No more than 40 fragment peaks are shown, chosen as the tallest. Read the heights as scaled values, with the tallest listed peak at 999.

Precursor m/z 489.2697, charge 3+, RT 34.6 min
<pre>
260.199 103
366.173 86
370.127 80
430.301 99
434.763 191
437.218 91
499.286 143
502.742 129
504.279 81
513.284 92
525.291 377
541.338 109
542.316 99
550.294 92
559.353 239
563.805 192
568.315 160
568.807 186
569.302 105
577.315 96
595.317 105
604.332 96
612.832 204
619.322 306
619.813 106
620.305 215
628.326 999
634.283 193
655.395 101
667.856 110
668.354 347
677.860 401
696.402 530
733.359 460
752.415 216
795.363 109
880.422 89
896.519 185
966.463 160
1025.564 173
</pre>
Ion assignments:
y2	260.199
y4	430.301
y6	696.402
y8	896.519
y9	1025.564
y9(2+)	513.284
y10(2+)	577.315
y11(2+)	612.832
y5-18	541.338
y5-17	542.316
y9-18(2+)	504.279
y10-18(2+)	568.315
y10-17(2+)	568.807
y12-18(2+)	667.856
y12-17(2+)	668.354
Best hit: LQAQETVHEVALK (confident)
PTMs: none
Formula: C64H108N18O21
Share of listed intensity explained: 33%
Backbone bonds with an ion: 7 of 12
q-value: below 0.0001
Source protein: Kinesin heavy chain isoform 5A (KIF5A, Q12840)
Organism: Homo sapiens

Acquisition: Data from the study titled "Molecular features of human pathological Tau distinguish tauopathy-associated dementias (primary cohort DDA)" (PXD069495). Organism(s): Homo sapiens. Sample details: material: cerebral cortex; clinical group: chronic traumatic encephalopathy; extract: sarkosyl-insoluble fraction. The peptides come from proteins digested with trypsin. What were the spectra measured on? timsTOF Pro.